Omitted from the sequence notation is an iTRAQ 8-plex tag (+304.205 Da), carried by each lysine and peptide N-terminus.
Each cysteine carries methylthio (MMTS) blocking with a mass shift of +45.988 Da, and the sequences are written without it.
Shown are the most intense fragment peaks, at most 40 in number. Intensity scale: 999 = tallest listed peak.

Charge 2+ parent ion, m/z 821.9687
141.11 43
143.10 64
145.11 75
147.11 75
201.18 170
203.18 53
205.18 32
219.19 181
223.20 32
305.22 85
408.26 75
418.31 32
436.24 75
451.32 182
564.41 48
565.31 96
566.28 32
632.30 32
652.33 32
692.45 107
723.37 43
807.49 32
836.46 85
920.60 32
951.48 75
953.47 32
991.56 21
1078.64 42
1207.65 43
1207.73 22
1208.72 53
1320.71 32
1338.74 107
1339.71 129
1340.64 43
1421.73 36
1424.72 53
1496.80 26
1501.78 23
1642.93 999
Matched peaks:
- 451.32: y1 +K
- 564.41: y2 +L
- 692.45: y3 +Q
- 807.49: y4 +D
- 1078.64: y7 +SAL
- 565.31: b2 +ME
- 652.33: b3 +S
- 723.37: b4 +A
- 836.46: b5 +L
- 951.48: b6 +D
- 408.26: a1
- 1642.93: parent
Putative IDs:
1. MESALDQLK	very strong, 99%
Mods: only the fixed ones; Molecular formula: C57[13C]14H123N17[15N]2O22S; Share of listed intensity explained: 53%; Bonds covered: 7 of 8; Source protein: Transaldolase (TALDO1, P37837); Order not shown by the fragments: M1-E2

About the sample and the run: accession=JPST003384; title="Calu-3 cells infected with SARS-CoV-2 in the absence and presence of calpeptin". The sample was taken from Homo sapiens. The sample: strain: Calu-3; material: cells. Proteolysis: trypsin. The peptides were measured on TripleTOF 5600.